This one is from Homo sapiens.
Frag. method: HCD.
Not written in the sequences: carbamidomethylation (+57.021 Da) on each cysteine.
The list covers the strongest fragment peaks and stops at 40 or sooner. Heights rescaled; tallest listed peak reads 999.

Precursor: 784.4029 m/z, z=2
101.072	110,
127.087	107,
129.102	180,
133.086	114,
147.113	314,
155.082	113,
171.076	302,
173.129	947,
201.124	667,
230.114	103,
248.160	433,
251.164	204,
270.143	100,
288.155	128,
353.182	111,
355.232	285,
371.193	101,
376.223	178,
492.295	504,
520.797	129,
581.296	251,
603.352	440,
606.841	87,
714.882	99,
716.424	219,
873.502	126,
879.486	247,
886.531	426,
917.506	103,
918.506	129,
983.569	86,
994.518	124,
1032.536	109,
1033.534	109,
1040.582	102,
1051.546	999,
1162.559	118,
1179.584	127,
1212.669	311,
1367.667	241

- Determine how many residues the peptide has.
  Residue count: 14.

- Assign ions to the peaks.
  147.11 → y1 +K
248.16 → y2 +T
376.22 → y3 +Q
603.35 → y5 +NL
716.42 → y6 +I
879.49 → y7 +Y
994.52 → y8 +D
1051.55 → y9 +G
1179.58 → y10 +Q
1367.67 → y12 +ST
201.12 → b2 +SL
288.16 → b3 +S
129.10 → y1-H2O
1033.53 → y9-H2O
1162.56 → y10-NH3
581.30 → y10-H2O²⁺
270.14 → b3-H2O
371.19 → b4-H2O
173.13 → a2
230.11 → TQ internal
101.07 → Imm-Q

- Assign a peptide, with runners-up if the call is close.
  SLSTQGDYINLQTK (confidence 99%)

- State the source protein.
  Ras-related protein Rab-7L1 (RAB29, O14966), residues 183 to 196.

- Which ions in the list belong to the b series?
  b2 and b3.